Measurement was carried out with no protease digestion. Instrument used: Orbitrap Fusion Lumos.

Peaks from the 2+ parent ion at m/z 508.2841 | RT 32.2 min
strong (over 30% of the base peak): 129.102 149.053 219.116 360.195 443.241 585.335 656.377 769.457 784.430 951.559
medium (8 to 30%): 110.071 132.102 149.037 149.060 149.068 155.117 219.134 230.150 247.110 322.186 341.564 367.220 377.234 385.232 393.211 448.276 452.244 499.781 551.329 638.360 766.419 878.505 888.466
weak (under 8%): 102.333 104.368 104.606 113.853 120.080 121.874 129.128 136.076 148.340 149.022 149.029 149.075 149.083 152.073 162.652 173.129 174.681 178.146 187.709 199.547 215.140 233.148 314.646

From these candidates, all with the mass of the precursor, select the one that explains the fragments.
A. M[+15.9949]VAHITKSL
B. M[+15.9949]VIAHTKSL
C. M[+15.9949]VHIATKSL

B

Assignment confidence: high, 99%
Explained peaks: a2 at 219.116, y7 at 769.457, y5 at 585.335, y6 at 656.377, b3 at 360.195, b2 at 247.110, y2 at 219.134, y6-18 at 638.360, y4 at 448.276, int(TK) at 230.150, y7^2+ at 385.232, H immonium at 110.071, int(IAH) at 322.186, y1 at 132.102